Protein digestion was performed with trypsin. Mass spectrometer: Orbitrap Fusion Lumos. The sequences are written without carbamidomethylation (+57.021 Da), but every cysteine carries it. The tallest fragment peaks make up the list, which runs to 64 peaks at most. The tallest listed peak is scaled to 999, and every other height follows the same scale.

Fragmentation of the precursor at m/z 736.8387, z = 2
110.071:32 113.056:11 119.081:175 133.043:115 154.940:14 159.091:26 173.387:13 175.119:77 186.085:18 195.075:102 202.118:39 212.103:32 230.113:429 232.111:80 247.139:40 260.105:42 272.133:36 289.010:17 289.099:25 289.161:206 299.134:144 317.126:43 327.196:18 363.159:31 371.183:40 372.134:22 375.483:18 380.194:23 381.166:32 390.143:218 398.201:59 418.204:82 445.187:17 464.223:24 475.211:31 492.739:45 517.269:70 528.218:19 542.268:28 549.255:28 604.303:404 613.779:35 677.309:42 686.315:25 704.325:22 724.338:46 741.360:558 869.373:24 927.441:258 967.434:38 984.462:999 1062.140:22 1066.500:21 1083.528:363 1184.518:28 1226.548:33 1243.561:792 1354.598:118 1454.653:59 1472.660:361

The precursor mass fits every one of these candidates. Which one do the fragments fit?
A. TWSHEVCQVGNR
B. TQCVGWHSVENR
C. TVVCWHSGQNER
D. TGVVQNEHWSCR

B, TQCVGWHSVENR. Totals of matched b and y ions: 4 for A, 19 for B, 3 for C and 2 for D.

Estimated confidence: 0.99
Assignments: 110.071: H immonium, 133.043: C(cam) immonium, 159.091: W immonium, 175.119: y1, 202.118: a2, 212.103: b2-18, 230.113: b2, 232.111: internal-CV-28, 260.105: internal-CV, 272.133: y2-17, 289.161: y2, 317.126: internal-CVG, 371.183: y6^2+, 372.134: b3-18, 381.166: internal-GWH, 390.143: b3, 418.204: y3, 445.187: internal-QCVG, 464.223: y7^2+, 492.739: y8^2+, 517.269: y4, 528.218: b5-18, 542.268: y9^2+, 604.303: y5, 677.309: y11-18^2+, 686.315: y11^2+, 724.338: y6-17, 741.360: y6, 869.373: b7, 927.441: y7, 967.434: y8-17, 984.462: y8, 1066.500: y9-17, 1083.528: y9, 1184.518: b10, 1226.548: y10-17, 1243.561: y10, 1354.598: y11-17, 1472.660: prec